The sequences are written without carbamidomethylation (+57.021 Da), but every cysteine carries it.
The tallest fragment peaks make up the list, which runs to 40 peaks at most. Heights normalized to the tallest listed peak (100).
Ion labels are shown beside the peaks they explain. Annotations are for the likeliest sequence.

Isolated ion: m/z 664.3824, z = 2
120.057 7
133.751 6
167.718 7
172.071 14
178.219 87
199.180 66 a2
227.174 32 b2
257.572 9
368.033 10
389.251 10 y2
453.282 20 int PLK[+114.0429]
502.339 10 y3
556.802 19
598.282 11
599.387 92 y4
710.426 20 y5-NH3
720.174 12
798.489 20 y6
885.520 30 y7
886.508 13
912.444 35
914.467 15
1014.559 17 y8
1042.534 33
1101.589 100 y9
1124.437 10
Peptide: LLSESAQPLK[+114.0429]K
Confidence: 0.90
Other contenders: LLSESAQPLKK[+114.0429] [0.05]
Positional isomers that this scan does not fully resolve.
Calculated monoisotopic mass: 1326.7507 Da | Precursor error: -0.4 ppm | Share of listed intensity explained: 59% | Bonds covered: 7 of 10 | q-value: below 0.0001 | Order not fixed by the main ion series: A6-Q7, K10-K11

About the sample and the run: The origin of the sample is Homo sapiens. Recorded for this sample: strain: HEK293T; material: cells; genotype: mysterin RING finger and ATPase mutant (H4014N/K2426A/K2775A) overexpression; extract: K-ε-GG ubiquitin remnant peptide enrichment. The digestion used trypsin. Run on Orbitrap Fusion Lumos, fragmented with HCD.